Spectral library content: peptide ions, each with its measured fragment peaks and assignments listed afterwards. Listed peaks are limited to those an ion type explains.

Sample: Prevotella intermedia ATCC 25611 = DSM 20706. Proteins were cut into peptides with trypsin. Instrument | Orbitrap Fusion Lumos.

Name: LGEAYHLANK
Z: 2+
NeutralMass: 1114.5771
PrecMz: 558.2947
peak_list:
- [84.08, 185, "immonium K-NH3"]
- [86.10, 999, "immonium L/I"]
- [102.05, 381, "immonium E"]
- [110.07, 213, "immonium H"]
- [129.10, 803, "y1-H2O"]
- [130.09, 303, "y1-NH3"]
- [136.08, 148, "immonium Y"]
- [143.12, 273, "a2"]
- [147.11, 602, "y1"]
- [171.11, 877, "b2"]
- [187.07, 305, "int GE"]
- [201.09, 170, "int EA"]
- [223.16, 103, "int HL-CO"]
- [244.13, 147, "y2-NH3"]
- [251.15, 247, "int HL"]
- [258.11, 385, "int GEA"]
- [261.16, 483, "y2"]
- [291.67, 92, "y5^2+"]
- [300.16, 500, "b3"]
- [301.13, 146, "int YH"]
- [332.19, 579, "y3"]
- [371.19, 238, "b4"]
- [372.17, 170, "int AYH"]
- [408.72, 243, "y7^2+"]
- [414.21, 157, "int YHL"]
- [445.28, 617, "y4"]
- [464.24, 205, "y8-H2O^2+"]
- [473.24, 170, "y8^2+"]
- [485.25, 230, "int AYHL"]
- [501.75, 763, "y9^2+"]
- [502.26, 953, "y9^2+ isotope"]
- [582.34, 782, "y5"]
- [643.32, 226, "a6"]
- [671.32, 529, "b6"]
- [745.40, 733, "y6"]
- [784.40, 157, "b7"]
- [816.44, 645, "y7"]
- [855.43, 153, "b8"]
- [945.48, 276, "y8"]
- [969.48, 160, "b9"]
- [970.47, 182, "b9 isotope"]
- [984.49, 106, "y9-H2O"]
- [1002.50, 972, "y9"]
How sure: 99%

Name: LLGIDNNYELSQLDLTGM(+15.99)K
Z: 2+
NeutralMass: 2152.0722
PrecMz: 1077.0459
peak_list:
- [129.10, 999, "y1-H2O"]
- [136.08, 367, "immonium Y"]
- [147.11, 253, "y1"]
- [199.18, 659, "a2"]
- [227.17, 490, "b2"]
- [284.20, 987, "b3"]
- [287.17, 216, "y3-CH4SO"]
- [344.12, 175, "int DNN"]
- [351.17, 392, "y3"]
- [357.18, 501, "int QLD"]
- [388.22, 362, "y4-CH4SO"]
- [399.22, 234, "int LGID"]
- [407.16, 216, "int NYE"]
- [452.22, 548, "y4"]
- [501.30, 321, "y5-CH4SO"]
- [565.30, 352, "y5"]
- [616.33, 343, "y6-CH4SO"]
- [680.33, 396, "y6"]
- [723.36, 215, "b7-NH3"]
- [729.41, 378, "y7-CH4SO"]
- [793.41, 477, "y7"]
- [857.47, 314, "y8-CH4SO"]
- [921.47, 202, "y8"]
- [944.50, 672, "y9-CH4SO"]
- [1008.50, 668, "y9"]
- [1057.59, 528, "y10-CH4SO"]
- [1121.59, 449, "y10"]
- [1186.63, 414, "y11-CH4SO"]
- [1250.63, 458, "y11"]
- [1349.69, 367, "y12-CH4SO"]
- [1413.69, 216, "y12"]
- [1692.81, 199, "y15-CH4SO"]
How sure: 99%

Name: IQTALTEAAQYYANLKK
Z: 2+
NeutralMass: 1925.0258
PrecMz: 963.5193
peak_list:
- [129.10, 302, "y1-H2O"]
- [147.11, 162, "y1"]
- [186.09, 106, "int AN"]
- [212.10, 160, "int QT-H2O"]
- [225.12, 177, "b2-NH3"]
- [230.11, 237, "int QT"]
- [242.15, 999, "b2"]
- [268.17, 179, "int TAL-H2O"]
- [283.14, 122, "int QTA-H2O"]
- [286.18, 355, "int TAL"]
- [301.15, 186, "int QTA"]
- [325.19, 275, "b3-H2O"]
- [343.20, 417, "b3"]
- [396.22, 377, "b4-H2O"]
- [414.23, 398, "b4"]
- [462.23, 146, "int YANL"]
- [502.33, 140, "y4"]
- [573.37, 255, "y5"]
- [610.36, 170, "b6-H2O"]
- [736.44, 245, "y6"]
- [1098.59, 423, "y9"]
- [1169.63, 456, "y10"]
- [1170.63, 490, "y10 isotope"]
- [1281.66, 165, "y11-NH3"]
- [1298.67, 570, "y11"]
- [1399.72, 713, "y12"]
- [1400.72, 722, "y12 isotope"]
- [1512.81, 349, "y13"]
- [1684.89, 282, "y15"]
How sure: 99%

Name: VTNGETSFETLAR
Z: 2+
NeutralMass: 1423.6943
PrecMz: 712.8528
peak_list:
- [120.08, 113, "immonium F"]
- [172.07, 202, "int NG"]
- [173.13, 593, "a2"]
- [175.12, 195, "y1"]
- [183.11, 97, "b2-H2O"]
- [201.12, 508, "b2"]
- [246.16, 207, "y2"]
- [273.12, 173, "int TNG"]
- [297.16, 259, "b3-H2O"]
- [301.11, 352, "int NGE"]
- [372.19, 117, "b4"]
- [460.29, 378, "y4"]
- [589.33, 272, "y5"]
- [654.31, 118, "y12-H2O^2+"]
- [736.40, 650, "y6"]
- [823.43, 925, "y7"]
- [906.47, 126, "y8-H2O"]
- [1053.52, 281, "y9"]
- [1092.53, 134, "y10-H2O"]
- [1110.54, 999, "y10"]
- [1207.56, 223, "y11-NH3"]
- [1224.58, 944, "y11"]
- [1325.64, 166, "y12"]
How sure: 99%